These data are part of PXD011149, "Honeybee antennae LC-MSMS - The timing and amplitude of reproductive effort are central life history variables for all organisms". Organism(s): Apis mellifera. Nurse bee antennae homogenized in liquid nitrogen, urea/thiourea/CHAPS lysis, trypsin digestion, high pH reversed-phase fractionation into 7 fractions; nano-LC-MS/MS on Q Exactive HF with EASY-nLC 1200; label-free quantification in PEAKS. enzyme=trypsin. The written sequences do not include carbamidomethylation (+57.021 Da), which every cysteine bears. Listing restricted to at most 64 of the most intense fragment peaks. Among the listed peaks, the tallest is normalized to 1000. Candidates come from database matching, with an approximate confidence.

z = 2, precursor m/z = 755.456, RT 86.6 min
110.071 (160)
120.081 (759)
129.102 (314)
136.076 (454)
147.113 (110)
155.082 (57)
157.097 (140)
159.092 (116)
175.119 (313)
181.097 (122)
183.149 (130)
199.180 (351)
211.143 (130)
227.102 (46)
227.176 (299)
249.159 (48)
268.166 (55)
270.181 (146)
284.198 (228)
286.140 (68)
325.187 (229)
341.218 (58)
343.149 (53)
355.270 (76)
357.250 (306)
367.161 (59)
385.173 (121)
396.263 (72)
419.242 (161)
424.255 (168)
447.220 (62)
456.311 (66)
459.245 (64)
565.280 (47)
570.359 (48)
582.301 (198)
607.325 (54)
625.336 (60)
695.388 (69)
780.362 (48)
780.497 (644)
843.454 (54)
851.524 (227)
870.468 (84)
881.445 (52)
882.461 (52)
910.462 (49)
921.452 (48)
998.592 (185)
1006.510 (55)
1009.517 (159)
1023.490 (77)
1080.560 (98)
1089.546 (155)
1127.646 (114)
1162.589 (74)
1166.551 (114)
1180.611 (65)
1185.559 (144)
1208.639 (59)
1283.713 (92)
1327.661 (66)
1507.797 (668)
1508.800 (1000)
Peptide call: ILGVEFAPLNVPLK, 99%
Modifications: none
Chemical formula: C73H120N16O18
Calculated monoisotopic mass: 1508.8967 Da
Matched intensity: 42%
Bond coverage: 10 of 13
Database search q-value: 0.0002
Protein's organism: Apis mellifera
Peak identities: 147.113 [y1] | 357.250 [y3] | 456.311 [y4] | 570.359 [y5] | 780.497 [y7] | 851.524 [y8] | 998.592 [y9] | 1127.646 [y10] | 227.176 [b2] | 284.198 [b3] | 129.102 [y1-H2O] | 199.180 [a2] | 270.181 [internal LGV] | 286.140 [internal GVE] | 325.187 [internal PLN] | 424.255 [internal PLNV] | 447.220 [internal VEFA] | 120.081 [F immonium]